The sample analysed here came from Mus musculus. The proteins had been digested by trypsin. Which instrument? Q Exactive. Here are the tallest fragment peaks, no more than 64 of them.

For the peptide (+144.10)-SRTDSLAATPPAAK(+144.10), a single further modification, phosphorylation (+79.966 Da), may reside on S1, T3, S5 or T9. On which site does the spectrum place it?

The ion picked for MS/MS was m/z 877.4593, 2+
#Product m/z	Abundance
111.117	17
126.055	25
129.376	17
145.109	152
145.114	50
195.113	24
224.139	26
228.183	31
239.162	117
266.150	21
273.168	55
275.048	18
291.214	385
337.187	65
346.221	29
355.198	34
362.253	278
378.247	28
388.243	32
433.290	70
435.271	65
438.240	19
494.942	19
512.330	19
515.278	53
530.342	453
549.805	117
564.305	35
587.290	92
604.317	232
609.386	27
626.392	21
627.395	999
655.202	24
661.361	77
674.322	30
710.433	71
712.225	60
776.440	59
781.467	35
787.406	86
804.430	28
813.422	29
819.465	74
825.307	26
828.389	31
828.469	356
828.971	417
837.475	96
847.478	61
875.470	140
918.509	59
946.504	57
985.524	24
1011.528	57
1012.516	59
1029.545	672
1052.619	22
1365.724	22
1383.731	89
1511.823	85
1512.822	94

The modification lies on T9, hence (+144.10)-SRTDSLAAT(+79.97)PPAAK(+144.10). A fit to b6 at 804.430, b7 at 875.470 and b8 at 946.504 is obtained with T9 and not with S5. For b4 at 604.317, b7 at 875.470 and b8 at 946.504, T9 gives a match and placement on T3 gives none. T9, not S1, is consistent with b4 at 604.317, b7 at 875.470 and b8 at 946.504.

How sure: 0.99
Matched peaks: cleaved tag at 145.109 | internal PP at 195.113 | internal PPA at 266.150 | y1 at 291.214 | internal PPAA at 337.187 | y2 at 362.253 | b2 at 388.243 | y3 at 433.290 | b7^2 at 438.240 | y4-H2O at 512.330 | b9-H3PO4^2 at 515.278 | y4 at 530.342 | b4-NH3 at 587.290 | b4 at 604.317 | y5 at 627.395 | b5-NH3 at 674.322 | y6-H3PO4 at 710.433 | a6 at 776.440 | y7-H3PO4 at 781.467 | b6-NH3 at 787.406 | b6 at 804.430 | p-H3PO4^2 at 828.469 | p-H3PO4^2 M+1 at 828.971 | a7 at 847.478 | b7 at 875.470 | a8 at 918.509 | b8 at 946.504 | b9-H3PO4 at 1029.545 | y10-H3PO4 at 1052.619 | b13-H3PO4 at 1365.724